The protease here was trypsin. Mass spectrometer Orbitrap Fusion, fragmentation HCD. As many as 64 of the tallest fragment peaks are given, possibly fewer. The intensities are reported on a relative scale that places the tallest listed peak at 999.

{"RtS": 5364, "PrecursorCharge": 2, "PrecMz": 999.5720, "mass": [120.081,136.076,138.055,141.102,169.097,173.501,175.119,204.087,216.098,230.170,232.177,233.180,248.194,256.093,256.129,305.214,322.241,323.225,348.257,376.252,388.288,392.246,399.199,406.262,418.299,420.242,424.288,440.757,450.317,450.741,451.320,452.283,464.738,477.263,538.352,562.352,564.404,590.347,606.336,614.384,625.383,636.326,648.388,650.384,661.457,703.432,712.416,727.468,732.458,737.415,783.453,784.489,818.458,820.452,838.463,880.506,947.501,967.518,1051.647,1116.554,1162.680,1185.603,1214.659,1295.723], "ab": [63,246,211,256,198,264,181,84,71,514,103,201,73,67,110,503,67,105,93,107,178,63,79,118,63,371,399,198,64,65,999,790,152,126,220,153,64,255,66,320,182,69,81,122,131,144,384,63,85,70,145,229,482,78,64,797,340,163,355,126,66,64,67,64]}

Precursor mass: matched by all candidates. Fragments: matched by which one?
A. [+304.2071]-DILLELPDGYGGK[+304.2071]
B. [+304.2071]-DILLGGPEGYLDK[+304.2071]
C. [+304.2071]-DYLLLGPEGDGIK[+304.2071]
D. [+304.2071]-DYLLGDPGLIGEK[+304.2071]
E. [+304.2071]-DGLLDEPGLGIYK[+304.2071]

E, i.e. [+304.2071]-DGLLDEPGLGIYK[+304.2071].

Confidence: 99%
Matched peaks: y1 451.32, intact tag 305.21, b5 818.46, b1 420.24, y7 1051.65, b6 947.50, y2 614.38, b3 590.35, Imm-Y 136.08, y4 784.49, a3 562.35, b4 703.43, b2 477.26, b9 1214.66, y8-H2O 1162.68, y9 1295.72, y3 727.47, a1 392.25